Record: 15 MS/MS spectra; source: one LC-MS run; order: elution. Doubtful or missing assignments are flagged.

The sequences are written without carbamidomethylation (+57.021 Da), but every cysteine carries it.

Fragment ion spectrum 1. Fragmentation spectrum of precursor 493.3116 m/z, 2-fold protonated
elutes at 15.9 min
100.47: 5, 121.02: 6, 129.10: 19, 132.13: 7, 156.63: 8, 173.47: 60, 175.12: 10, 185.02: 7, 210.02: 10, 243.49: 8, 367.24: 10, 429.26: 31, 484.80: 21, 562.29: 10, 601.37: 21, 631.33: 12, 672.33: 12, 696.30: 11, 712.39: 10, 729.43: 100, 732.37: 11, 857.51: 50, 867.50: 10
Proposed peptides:
  KKQELALR	probable
Theoretical neutral mass: 984.6080 Da | Mass error: +0.6 ppm | Backbone bonds with an ion: 4 of 7 | Species: Schizosaccharomyces japonicus | Neutral mass: 984.609 Da
Assignments:
- y1, 175.12
- y7++, 429.26
- precursor-NH3++, 484.80
- y5, 601.37
- y6-NH3, 712.39
- y6, 729.43
- y7, 857.51

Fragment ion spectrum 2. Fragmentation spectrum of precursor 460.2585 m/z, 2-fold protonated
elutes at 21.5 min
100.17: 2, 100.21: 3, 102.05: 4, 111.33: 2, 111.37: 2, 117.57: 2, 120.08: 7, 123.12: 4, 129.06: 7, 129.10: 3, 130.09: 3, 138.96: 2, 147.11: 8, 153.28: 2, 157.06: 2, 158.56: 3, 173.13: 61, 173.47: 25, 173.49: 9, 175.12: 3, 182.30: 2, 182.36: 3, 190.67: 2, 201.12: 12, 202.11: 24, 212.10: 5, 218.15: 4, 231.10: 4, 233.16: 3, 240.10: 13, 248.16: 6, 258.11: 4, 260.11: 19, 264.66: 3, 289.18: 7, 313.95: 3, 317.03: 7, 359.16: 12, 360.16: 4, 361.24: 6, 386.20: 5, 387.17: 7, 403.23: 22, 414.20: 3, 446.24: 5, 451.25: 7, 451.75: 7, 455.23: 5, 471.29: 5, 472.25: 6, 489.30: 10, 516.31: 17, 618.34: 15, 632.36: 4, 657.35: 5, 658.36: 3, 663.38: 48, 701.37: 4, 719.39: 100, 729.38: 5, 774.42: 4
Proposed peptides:
  SLTEQITK	confident
Theoretical neutral mass: 918.5022 Da | Mass error: +0.3 ppm | Backbone bonds with an ion: 6 of 7 | Species: Schizosaccharomyces japonicus | Neutral mass: 918.502 Da
Assignments:
- immonium E, 102.05
- y1-H2O, 129.10
- y1-NH3, 130.09
- y1, 147.11
- a2, 173.13
- b2, 201.12
- internal TE, 231.10
- internal EQ-H2O, 240.10
- y2, 248.16
- internal EQ, 258.11
- internal TEQ, 359.16
- y3, 361.24
- precursor-H2O++, 451.25
- precursor-H2O++ M+1, 451.75
- y4-H2O, 471.29
- y4, 489.30
- y5, 618.34
- y6, 719.39

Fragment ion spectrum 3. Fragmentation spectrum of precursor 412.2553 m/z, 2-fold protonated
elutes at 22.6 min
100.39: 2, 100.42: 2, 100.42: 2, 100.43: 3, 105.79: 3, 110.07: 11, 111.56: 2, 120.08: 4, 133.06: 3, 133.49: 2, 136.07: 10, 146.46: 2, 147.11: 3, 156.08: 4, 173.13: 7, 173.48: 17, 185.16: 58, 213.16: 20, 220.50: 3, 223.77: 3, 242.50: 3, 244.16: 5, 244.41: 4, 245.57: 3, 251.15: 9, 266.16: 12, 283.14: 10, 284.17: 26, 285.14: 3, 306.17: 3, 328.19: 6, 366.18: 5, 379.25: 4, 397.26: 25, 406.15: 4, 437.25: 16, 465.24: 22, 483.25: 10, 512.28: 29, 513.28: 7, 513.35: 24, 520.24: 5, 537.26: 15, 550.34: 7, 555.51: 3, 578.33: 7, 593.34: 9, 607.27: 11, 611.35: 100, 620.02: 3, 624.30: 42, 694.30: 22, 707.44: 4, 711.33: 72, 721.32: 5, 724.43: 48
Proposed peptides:
  VLVDLHK	confident
Theoretical neutral mass: 822.4963 Da | Mass error: -0.4 ppm | Backbone bonds with an ion: 6 of 6 | Species: Schizosaccharomyces japonicus | Neutral mass: 822.496 Da
Assignments:
- immonium H, 110.07
- y1, 147.11
- a2, 185.16
- b2, 213.16
- internal LH, 251.15
- y2-H2O, 266.16
- y2, 284.17
- internal LVD, 328.19
- internal DLH, 366.18
- y3-H2O, 379.25
- y3, 397.26
- internal VDLH, 465.24
- y4, 512.28
- y5-H2O, 593.34
- y5, 611.35
- y6, 724.43

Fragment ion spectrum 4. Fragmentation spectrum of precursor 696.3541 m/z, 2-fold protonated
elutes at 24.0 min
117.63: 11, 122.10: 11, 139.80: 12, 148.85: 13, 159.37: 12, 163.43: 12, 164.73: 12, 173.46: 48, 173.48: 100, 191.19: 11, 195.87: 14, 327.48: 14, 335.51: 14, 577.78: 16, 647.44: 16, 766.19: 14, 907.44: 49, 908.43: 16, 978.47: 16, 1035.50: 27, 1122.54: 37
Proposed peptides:
  LGVSGAASADEVSTK	probable
Theoretical neutral mass: 1390.6940 Da | Mass error: -0.2 ppm | Backbone bonds with an ion: 4 of 14 | Species: Schizosaccharomyces japonicus | Neutral mass: 1390.694 Da
Assignments:
- y9, 907.44
- y10, 978.47
- y11, 1035.50
- y12, 1122.54

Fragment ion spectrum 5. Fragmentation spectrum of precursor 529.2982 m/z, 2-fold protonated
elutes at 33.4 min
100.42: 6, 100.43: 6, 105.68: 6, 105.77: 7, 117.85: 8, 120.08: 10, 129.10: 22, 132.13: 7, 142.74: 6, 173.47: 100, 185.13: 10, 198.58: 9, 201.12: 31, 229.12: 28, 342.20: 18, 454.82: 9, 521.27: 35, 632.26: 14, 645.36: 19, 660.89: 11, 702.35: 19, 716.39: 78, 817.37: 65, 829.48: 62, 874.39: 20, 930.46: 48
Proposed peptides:
  DLLAQQIEK	likely
Neutral mass: 1056.582 Da
Assignments:
- y1-H2O, 129.10
- a2, 201.12
- b2, 229.12
- b3, 342.20
- y5, 645.36
- y6, 716.39
- y7, 829.48

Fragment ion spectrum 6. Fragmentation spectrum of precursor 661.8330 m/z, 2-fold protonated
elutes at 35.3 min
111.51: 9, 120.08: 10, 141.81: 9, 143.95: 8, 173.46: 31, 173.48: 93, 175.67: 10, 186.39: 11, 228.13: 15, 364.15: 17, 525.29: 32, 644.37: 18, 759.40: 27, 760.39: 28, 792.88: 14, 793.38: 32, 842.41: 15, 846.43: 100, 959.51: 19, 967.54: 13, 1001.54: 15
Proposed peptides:
  FDTLSGNLNVDK	probable
Theoretical neutral mass: 1321.6514 Da | Mass error: +0.0 ppm | Backbone bonds with an ion: 3 of 11 | Species: Schizosaccharomyces japonicus | Neutral mass: 1321.651 Da
Assignments:
- immonium F, 120.08
- b3, 364.15
- y7, 759.40
- y8, 846.43
- y9, 959.51

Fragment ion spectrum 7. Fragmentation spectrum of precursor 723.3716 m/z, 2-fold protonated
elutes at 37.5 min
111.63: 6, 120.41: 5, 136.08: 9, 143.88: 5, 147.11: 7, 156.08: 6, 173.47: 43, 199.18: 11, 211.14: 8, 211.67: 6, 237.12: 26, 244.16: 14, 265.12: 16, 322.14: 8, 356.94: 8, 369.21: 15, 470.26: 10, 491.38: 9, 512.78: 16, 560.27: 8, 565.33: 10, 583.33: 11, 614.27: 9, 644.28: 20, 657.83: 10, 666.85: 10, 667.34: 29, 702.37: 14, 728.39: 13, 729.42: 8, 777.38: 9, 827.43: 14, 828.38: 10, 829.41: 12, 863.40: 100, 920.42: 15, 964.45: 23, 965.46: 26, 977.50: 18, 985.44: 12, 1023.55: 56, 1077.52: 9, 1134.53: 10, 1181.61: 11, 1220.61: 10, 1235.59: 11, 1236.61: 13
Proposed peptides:
  LPTGLTPGANDSFR	probable
Theoretical neutral mass: 1444.7310 Da | Mass error: -1.7 ppm | Backbone bonds with an ion: 5 of 13 | Species: Schizosaccharomyces japonicus | Neutral mass: 1444.729 Da
Assignments:
- b2, 211.14
- b4, 369.21
- internal PTGLT, 470.26
- b6-H2O, 565.33
- b6, 583.33
- y13-H2O++, 657.83
- y8, 863.40
- y9, 964.45
- y10, 1077.52
- y11, 1134.53
- y12, 1235.59
- y12 M+1, 1236.61

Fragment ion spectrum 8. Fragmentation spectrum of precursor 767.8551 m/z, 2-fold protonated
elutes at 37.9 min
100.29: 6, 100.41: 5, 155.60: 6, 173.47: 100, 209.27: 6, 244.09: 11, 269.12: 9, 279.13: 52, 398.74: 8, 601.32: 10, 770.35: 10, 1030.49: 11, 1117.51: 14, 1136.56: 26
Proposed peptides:
  TNTTSWENPLDEK	probable
Theoretical neutral mass: 1533.6947 Da | Mass error: +0.6 ppm | Backbone bonds with an ion: 3 of 12 | Species: Schizosaccharomyces japonicus | Neutral mass: 1533.696 Da
Assignments:
- y5, 601.32
- y8, 1030.49
- y9, 1117.51

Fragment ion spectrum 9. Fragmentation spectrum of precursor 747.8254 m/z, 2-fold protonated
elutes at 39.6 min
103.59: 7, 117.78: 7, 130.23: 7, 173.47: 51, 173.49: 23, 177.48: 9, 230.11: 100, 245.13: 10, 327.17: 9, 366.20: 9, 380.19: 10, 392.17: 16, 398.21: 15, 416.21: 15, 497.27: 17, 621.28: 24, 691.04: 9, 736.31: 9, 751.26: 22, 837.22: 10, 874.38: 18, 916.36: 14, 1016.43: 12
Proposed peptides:
  ATTAAVDEDPFM(+15.99)PN	probable
Theoretical neutral mass: 1493.6344 Da | Mass error: +1.2 ppm | Backbone bonds with an ion: 4 of 13 | Species: Schizosaccharomyces japonicus | Neutral mass: 1493.636 Da
Assignments:
- y2, 230.11
- internal PF, 245.13
- b4-H2O, 327.17
- internal PFM(+15.99), 392.17
- b5-H2O, 398.21
- b5, 416.21
- b6-H2O, 497.27
- y5, 621.28
- y6, 736.31
- b9, 874.38

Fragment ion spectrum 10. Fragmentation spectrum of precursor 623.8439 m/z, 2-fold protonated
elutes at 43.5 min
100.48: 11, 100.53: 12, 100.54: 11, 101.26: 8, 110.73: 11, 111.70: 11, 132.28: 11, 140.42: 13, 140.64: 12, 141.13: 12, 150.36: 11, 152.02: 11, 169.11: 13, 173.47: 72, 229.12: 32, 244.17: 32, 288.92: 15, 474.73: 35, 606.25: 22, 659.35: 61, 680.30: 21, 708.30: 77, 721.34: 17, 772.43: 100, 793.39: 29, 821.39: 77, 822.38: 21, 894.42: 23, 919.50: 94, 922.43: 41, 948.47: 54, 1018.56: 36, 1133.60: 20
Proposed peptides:
  IDVFLEQVQR	probable
Theoretical neutral mass: 1245.6717 Da | Mass error: +1.2 ppm | Backbone bonds with an ion: 5 of 9 | Species: Schizosaccharomyces japonicus | Neutral mass: 1245.673 Da
Assignments:
- b2, 229.12
- y5, 659.35
- y6, 772.43
- y7, 919.50
- y8, 1018.56
- y9, 1133.60

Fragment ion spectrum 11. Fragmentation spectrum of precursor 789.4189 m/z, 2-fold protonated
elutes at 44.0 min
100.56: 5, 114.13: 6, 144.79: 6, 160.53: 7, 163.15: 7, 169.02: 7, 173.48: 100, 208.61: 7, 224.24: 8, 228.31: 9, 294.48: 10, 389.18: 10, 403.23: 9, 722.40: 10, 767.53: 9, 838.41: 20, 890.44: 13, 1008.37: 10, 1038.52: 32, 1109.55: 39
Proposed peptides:
  IAGNLASLTVNAYDR	possible
Neutral mass: 1576.823 Da
Assignments:
- y7, 838.41
- y9, 1038.52
- y10, 1109.55

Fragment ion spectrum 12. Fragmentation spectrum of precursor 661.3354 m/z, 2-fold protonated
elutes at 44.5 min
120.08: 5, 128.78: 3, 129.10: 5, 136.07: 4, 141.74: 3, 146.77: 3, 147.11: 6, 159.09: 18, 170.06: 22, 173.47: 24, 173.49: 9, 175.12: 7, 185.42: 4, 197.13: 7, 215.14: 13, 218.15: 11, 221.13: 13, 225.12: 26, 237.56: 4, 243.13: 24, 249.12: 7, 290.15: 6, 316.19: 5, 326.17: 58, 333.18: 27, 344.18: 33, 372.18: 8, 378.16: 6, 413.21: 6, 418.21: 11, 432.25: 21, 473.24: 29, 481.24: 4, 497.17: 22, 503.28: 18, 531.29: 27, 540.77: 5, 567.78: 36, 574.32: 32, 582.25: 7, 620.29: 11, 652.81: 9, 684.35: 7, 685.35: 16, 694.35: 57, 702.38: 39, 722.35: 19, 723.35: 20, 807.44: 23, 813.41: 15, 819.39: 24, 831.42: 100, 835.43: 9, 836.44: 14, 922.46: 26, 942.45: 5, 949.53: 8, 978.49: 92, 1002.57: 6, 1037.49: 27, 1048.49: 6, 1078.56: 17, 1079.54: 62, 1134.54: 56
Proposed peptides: no peptide assigned
Neutral mass: 1320.656 Da

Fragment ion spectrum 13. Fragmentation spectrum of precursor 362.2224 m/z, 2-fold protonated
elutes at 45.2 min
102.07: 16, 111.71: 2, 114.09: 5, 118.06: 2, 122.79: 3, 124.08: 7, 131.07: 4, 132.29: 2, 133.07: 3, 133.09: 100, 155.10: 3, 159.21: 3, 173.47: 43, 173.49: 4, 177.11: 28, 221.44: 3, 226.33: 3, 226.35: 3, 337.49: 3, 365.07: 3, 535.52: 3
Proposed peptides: no reliable match
Neutral mass: 722.430 Da

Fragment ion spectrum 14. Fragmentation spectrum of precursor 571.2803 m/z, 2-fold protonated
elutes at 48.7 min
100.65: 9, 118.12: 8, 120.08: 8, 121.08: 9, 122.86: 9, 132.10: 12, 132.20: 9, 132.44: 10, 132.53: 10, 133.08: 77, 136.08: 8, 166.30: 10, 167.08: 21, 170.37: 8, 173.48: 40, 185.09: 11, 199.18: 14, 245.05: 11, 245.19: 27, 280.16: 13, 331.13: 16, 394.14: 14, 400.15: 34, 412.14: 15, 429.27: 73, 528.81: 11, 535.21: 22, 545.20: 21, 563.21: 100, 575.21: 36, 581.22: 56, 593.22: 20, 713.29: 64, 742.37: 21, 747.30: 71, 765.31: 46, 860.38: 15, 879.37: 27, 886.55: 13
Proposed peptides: unknown
Neutral mass: 1140.546 Da

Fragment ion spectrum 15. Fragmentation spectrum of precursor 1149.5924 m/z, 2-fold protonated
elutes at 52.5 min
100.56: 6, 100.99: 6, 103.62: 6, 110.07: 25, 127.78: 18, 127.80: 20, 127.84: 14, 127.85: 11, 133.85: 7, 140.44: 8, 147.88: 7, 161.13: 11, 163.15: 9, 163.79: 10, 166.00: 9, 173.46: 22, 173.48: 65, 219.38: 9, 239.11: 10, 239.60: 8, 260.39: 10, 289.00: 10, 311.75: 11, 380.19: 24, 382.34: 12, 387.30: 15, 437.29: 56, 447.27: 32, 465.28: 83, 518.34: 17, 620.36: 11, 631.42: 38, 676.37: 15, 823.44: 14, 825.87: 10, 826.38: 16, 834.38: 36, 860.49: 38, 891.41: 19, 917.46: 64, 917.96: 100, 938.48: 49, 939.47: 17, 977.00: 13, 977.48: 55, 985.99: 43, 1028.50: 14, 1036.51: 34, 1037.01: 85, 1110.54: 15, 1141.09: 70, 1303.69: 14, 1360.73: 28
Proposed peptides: unidentified
Neutral mass: 2297.170 Da

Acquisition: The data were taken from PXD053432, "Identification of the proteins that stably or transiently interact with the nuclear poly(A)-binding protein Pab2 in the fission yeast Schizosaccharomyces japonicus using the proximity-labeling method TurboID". The sample comes from Schizosaccharomyces japonicus. Sample details: material: vegetative cells; genotype: Pab2-TurboID fusion; treatment: bait: Pab2-TurboID proximity labeling; extract: streptavidin enrichment of biotinylated proteins. The peptides come from proteins digested with trypsin. Which instrument and fragmentation? Orbitrap Fusion and HCD.